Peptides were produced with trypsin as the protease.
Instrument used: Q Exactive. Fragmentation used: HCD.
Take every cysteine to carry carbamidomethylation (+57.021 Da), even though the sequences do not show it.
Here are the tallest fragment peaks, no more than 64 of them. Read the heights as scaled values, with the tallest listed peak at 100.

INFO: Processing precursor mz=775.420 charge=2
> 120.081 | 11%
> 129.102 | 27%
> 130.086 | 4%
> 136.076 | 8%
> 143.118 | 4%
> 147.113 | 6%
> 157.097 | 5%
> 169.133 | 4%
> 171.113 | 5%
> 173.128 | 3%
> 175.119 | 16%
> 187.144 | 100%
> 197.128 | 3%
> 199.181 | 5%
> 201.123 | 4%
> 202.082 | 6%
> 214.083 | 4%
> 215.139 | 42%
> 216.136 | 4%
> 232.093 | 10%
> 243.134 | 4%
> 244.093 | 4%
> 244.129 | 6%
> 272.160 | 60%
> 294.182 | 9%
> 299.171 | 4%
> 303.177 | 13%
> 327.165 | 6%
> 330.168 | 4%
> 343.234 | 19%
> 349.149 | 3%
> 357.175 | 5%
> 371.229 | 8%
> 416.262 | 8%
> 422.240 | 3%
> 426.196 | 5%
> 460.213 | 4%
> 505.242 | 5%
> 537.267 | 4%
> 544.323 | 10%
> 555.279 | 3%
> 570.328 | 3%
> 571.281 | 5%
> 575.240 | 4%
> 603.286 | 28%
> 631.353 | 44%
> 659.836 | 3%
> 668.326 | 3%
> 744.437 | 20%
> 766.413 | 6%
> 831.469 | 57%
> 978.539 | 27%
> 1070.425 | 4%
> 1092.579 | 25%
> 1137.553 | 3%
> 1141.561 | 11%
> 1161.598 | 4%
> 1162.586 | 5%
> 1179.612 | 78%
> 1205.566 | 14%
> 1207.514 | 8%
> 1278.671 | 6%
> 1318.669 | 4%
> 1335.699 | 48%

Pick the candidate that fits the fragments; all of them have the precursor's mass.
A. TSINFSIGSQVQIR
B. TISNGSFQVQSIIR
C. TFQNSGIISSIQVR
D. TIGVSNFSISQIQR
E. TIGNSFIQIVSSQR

D

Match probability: 99%
Fragment annotation: 120.081 imm(F), 129.102 internal GV-CO, 143.118 internal IG-CO, 157.097 internal GV, 171.113 internal IG, 173.128 internal SI-CO, 175.119 y(1), 187.144 a(2), 197.128 b(2)-H2O, 201.123 internal SI, 202.082 internal SN, 215.139 b(2), 244.129 internal GVS, 272.160 b(3), 303.177 y(2), 343.234 a(4), 349.149 internal SNF, 371.229 b(4), 416.262 y(3), 544.323 y(4), 555.279 b(6)-NH3, 631.353 y(5), 659.836 y(12)-NH3++, 744.437 y(6), 766.413 p-H2O++, 831.469 y(7), 978.539 y(8), 1092.579 y(9), 1161.598 y(10)-H2O, 1162.586 y(10)-NH3, 1179.612 y(10), 1278.671 y(11), 1318.669 y(12)-NH3, 1335.699 y(12)